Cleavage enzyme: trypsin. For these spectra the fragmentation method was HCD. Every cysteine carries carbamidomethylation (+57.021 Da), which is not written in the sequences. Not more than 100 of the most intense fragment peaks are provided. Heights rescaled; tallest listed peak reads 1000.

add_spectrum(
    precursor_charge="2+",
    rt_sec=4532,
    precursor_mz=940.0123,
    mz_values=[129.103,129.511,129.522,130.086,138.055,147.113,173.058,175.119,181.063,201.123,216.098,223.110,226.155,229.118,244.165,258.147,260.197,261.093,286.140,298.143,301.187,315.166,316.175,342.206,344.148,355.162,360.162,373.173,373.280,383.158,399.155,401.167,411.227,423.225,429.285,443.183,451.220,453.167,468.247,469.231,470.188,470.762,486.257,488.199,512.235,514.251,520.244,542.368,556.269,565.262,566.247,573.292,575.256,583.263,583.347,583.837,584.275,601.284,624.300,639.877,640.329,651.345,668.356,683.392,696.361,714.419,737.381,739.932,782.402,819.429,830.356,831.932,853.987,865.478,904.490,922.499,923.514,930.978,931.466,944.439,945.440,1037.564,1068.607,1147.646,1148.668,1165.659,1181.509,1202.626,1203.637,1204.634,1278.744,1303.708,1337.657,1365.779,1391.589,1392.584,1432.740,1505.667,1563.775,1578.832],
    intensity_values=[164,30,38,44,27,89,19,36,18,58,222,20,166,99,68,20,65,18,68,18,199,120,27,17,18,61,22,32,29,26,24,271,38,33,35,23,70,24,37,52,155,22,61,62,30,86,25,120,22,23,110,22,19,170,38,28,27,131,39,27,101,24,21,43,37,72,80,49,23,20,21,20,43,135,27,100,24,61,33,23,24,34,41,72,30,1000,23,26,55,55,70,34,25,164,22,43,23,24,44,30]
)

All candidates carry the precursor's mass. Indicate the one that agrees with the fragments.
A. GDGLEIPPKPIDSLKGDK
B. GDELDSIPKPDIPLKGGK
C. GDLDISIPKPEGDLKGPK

C, peptide GDLDISIPKPEGDLKGPK.

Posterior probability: 99%
Peak annotations: 129.10 (y1-H2O); 130.09 (y1-NH3); 147.11 (y1); 173.06 (b2); 201.12 (int. IS); 226.16 (y2-H2O); 229.12 (int. DL); 244.17 (y2); 258.15 (a3); 286.14 (b3); 301.19 (y3); 342.21 (int. LDI); 344.15 (int. DLD); 373.17 (a4); 383.16 (b4-H2O); 401.17 (b4); 429.29 (y4); 470.76 (y9++); 486.26 (a5); 512.24 (int. PEGDL); 514.25 (b5); 542.37 (y5); 573.29 (a6); 601.28 (b6); 624.30 (int. PKPEGD); 639.88 (y12++); 640.33 (int. PEGDLK); 683.39 (y13++); 696.36 (b7-H2O); 714.42 (y7); 739.93 (y14++); 853.99 (y16++); 922.50 (b9-NH3); 1068.61 (y10); 1147.65 (y11-H2O); 1165.66 (y11); 1204.63 (b12-H2O); 1278.74 (y12); 1337.66 (b13); 1365.78 (y13); 1432.74 (b14-H2O); 1578.83 (b15)